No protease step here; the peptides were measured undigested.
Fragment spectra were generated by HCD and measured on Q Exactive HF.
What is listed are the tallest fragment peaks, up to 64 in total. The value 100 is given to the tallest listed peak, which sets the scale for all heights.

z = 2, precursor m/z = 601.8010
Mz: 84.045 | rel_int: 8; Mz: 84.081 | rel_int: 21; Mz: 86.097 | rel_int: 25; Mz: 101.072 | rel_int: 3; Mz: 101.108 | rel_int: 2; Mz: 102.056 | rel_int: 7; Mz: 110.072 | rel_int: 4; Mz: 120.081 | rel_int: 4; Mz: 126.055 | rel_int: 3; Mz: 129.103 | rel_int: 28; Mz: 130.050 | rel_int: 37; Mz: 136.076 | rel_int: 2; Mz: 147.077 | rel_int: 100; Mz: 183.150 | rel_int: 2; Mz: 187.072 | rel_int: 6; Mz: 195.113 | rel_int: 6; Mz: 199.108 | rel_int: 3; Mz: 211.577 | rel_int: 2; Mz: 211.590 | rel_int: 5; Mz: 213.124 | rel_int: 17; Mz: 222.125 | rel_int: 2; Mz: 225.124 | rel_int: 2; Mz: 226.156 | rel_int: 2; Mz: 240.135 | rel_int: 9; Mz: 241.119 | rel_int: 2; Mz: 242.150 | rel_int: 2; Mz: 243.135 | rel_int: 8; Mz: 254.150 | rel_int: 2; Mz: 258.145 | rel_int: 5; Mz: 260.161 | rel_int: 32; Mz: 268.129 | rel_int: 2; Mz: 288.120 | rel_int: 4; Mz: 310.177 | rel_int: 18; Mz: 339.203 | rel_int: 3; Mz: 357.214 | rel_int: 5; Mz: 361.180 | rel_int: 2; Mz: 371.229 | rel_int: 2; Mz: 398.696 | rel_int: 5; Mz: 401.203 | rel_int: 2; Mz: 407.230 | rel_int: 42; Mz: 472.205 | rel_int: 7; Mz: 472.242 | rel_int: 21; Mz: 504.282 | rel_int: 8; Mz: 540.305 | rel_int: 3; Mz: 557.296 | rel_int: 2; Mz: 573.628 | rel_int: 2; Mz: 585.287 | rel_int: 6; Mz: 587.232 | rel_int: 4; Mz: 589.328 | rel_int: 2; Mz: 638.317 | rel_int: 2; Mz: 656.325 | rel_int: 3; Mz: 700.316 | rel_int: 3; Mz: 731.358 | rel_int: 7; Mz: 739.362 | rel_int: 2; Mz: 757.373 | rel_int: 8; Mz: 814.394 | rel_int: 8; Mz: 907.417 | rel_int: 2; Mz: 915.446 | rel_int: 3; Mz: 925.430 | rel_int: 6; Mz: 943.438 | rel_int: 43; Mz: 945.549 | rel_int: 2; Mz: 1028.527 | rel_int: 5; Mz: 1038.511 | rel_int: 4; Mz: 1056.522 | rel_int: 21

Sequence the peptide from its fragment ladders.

For precursor m/z 601.8010 and charge 2+: neutral mass 1201.587 Da.

Reading the y ions from the C-terminus, with water plus a proton (19.018) as the start:
y1 147.077: +128.059 = Q
y2 260.161: +113.084 = L/I
y? 731.358: +471.197 = an open gap
The whole peptide (MH+) lies 471.24 above the last y ion, matching an open gap

The b ladder begins at 1.007 (a proton) and is read from the N-terminus:
b2 258.145: +257.138 = a mass that would fit E + K, or R + T
b3 357.214: +99.069 = V
b4 472.242: +115.028 = D
b6 656.325: +184.083 = a mass that would fit P + S
b7 757.373: +101.048 = T
b8 814.394: +57.021 = G
b9 943.438: +129.044 = E
b10 1056.522: +113.084 = L/I
Step from the last b ion to MH+ less water: 128.06 = Q

Putting the steps together: (257.138 Da)VD(184.083 Da)TGELQ. This is not a full sequence. Mass does not tell L from I, so L stands for either.

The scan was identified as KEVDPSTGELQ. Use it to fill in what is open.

257.138 = KE (calculated 257.138)
184.083 = PS (calculated 184.085)
The peptide's calculated mass is 1201.583 Da.

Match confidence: secure, 99%
Assigned peaks: 147.077 = y(1); 943.438 = b(9); 130.050 = y(1)-NH3; 260.161 = y(2); 86.097 = immonium L/I; 84.081 = immonium K-NH3; 472.242 = b(4); 1056.522 = b(10); 240.135 = b(2)-H2O; 84.045 = immonium E-H2O; 243.135 = y(2)-NH3; 814.394 = b(8); 757.373 = b(7); 731.358 = y(7); 102.056 = immonium E; 472.205 = int(PSTGE); 925.430 = b(9)-H2O; 585.287 = int(PSTGEL); 187.072 = int(GE); 1028.527 = a(10); 357.214 = b(3); 258.145 = b(2); 398.696 = b(8)-H2O²⁺; 1038.511 = b(10)-H2O; 288.120 = int(TGE); 339.203 = b(3)-H2O; 915.446 = a(9); 101.072 = immonium Q; 656.325 = b(6); 242.150 = y(2)-H2O; 739.362 = b(7)-H2O; 241.119 = b(2)-NH3; 101.108 = a(1); 638.317 = b(6)-H2O; 401.203 = int(TGEL)